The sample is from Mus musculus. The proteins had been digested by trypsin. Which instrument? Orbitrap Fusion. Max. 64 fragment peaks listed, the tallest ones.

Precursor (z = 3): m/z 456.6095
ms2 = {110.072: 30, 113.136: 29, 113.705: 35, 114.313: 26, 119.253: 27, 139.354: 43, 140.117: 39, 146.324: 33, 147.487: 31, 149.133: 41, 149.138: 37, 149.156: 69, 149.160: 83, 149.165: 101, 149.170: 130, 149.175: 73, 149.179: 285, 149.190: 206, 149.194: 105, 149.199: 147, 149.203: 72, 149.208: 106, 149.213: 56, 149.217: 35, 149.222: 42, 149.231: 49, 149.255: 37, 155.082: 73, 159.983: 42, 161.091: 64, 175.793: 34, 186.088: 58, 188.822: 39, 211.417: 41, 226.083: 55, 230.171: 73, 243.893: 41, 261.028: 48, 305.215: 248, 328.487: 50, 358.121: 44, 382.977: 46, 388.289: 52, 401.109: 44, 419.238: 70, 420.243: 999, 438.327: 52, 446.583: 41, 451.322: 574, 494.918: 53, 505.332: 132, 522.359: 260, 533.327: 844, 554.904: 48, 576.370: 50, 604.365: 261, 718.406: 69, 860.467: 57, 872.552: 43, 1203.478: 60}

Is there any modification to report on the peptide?
Yes, the peptide has a TMTpro tag on the N-terminus and a TMTpro tag on K7.

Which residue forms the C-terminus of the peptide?
K, lysine.

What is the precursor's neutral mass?
(m/z − 1.00728) × 3 = 1366.807 Da.

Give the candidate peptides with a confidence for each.
  (tmtpro)-DIANQAK(tmtpro), 0.98

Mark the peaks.
- b1, 420.243
- b2, 533.327
- y1, 451.322
- b3, 604.365
- y2, 522.359
- tag ion, 305.215
- a2, 505.332
- b4, 718.406
- int(AN), 186.088
- a3, 576.370

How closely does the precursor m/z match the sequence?
A theoretical m/z of 456.6095 puts the error at +0.1 ppm.

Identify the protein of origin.
Rho guanine nucleotide exchange factor 2 (Arhgef2, Q60875), residues 531 to 537.

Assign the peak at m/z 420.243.
You are looking at b1 at m/z 420.243, which corresponds to the first residue (D), charge 1+.